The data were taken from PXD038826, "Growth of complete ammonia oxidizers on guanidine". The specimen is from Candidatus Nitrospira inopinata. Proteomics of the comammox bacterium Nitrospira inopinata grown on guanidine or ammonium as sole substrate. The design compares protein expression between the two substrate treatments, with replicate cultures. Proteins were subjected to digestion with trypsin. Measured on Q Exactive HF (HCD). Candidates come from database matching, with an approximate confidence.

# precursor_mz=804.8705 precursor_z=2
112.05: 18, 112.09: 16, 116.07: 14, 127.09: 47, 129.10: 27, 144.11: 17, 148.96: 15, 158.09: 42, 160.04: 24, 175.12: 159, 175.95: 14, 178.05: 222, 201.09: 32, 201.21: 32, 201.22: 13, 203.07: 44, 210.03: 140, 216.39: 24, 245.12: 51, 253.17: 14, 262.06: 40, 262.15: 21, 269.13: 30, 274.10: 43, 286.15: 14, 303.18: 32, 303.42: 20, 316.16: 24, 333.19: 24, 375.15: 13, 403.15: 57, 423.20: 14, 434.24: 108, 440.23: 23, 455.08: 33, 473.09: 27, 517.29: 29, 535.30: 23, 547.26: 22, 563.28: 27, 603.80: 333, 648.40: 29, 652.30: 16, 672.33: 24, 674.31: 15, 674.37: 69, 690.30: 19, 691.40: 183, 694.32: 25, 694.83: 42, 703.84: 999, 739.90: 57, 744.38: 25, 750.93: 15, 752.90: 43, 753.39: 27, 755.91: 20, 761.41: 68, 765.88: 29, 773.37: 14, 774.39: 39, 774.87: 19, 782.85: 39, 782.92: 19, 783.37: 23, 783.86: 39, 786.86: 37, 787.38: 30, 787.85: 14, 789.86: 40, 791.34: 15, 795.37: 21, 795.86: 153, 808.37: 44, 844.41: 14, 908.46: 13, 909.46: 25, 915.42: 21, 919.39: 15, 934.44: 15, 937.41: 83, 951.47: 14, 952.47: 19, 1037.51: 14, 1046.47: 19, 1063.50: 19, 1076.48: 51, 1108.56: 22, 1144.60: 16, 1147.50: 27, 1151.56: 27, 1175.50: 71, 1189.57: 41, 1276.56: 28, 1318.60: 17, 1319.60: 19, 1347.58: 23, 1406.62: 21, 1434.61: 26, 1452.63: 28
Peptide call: SDAELRENMETASR (99%)
Molecular formula: C62H105N21O27S; Calculated monoisotopic mass: 1607.7209 Da; Precursor error: +3.4 ppm; Backbone bonds with an ion: 12 of 13; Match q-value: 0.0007; Protein match: Pyruvate carboxylase, subunit A (pycA, A0A0S4KVI3); Taxon: Candidatus Nitrospira
Marked peaks:
Imm-R-NH3	112.09
y1-NH3	158.09
y1	175.12
int. AE	201.09
b2	203.07
y2-NH3	245.12
y2	262.15
b3	274.10
int. RE	286.15
y3-NH3	316.16
y3	333.19
a4	375.15
b4	403.15
y4	434.24
y9++	547.26
y5	563.28
y10++	603.80
b6	672.33
y6	694.32
y12-H2O++	694.83
y12++	703.84
b7-H2O	783.37
y7-NH3	791.34
prec-H2O++	795.86
y7	808.37
b8	915.42
y8	937.41
b9	1046.47
y9-NH3	1076.48
a10	1147.50
b10	1175.50
y10-NH3	1189.57
b11	1276.56
y11-NH3	1318.60
a12	1319.60
b12	1347.58
a13	1406.62
b13	1434.61